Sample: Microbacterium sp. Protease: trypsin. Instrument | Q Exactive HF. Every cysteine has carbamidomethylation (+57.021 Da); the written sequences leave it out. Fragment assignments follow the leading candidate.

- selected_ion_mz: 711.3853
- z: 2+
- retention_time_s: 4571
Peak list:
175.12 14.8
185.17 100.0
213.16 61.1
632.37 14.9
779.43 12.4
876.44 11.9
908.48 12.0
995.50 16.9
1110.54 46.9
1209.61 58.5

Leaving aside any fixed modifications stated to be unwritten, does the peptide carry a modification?
Negative.

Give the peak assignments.
  185.17 a2+
  213.16 b2+
  1209.61 y11+
  1110.54 y10+
  995.50 y9+
  632.37 y6+
  175.12 y1+
  779.43 y7+
  908.48 y8+

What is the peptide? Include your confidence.
LVVDSEFGVSLTR (99%)

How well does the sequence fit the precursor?
The deviation from the calculated m/z of 711.3854 is -0.1 ppm.

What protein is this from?
tRNA lysidine(34) synthetase TilS (tilS, A0ACD4B7V4, Microbacterium maritypicum), residues 278 to 290.

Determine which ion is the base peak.
For m/z 185.17, the assignment is a2+: the first 2 residues (LV), charge 1+, minus CO.

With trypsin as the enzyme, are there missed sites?
Zero missed sites.